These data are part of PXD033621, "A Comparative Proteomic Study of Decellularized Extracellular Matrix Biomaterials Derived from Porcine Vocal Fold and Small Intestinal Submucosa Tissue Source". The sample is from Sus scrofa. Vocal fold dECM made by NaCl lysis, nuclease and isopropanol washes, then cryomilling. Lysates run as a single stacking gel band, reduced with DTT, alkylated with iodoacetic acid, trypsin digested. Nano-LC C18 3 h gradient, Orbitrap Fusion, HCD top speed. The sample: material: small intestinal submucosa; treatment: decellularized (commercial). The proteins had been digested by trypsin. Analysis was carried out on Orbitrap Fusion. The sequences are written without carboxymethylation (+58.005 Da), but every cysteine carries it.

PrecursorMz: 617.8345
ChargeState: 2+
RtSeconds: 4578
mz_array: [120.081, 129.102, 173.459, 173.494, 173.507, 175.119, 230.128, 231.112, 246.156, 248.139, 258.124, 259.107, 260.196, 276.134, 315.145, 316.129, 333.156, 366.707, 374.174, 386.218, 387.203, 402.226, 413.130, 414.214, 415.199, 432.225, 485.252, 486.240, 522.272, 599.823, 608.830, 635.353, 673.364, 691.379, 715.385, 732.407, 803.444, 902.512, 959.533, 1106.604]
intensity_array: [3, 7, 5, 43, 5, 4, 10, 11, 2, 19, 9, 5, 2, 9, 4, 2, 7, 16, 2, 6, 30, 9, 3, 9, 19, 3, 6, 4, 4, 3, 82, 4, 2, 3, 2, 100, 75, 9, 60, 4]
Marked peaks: [(120.08, "imm(F)"), (175.12, "y1"), (246.16, "y2"), (248.14, "a2"), (258.12, "b2-H2O"), (259.11, "b2-NH3"), (276.13, "b2"), (315.15, "b3-H2O"), (316.13, "b3-NH3"), (333.16, "b3"), (366.71, "y6^2"), (374.17, "internal-PLM(+31.99)"), (402.23, "y7^2"), (414.21, "b4-H2O"), (415.20, "b4-NH3"), (432.23, "b4"), (485.25, "b5-H2O"), (486.24, "b5-NH3"), (522.27, "y4"), (608.83, "parent-H2O^2"), (635.35, "y5"), (715.39, "y6-NH3"), (732.41, "y6"), (803.44, "y7"), (902.51, "y8"), (959.53, "y9"), (1106.60, "y10")]
Candidate: QFGVAPLM(+31.99)IAR, probability 90%
Cleavages seen: 9 of 10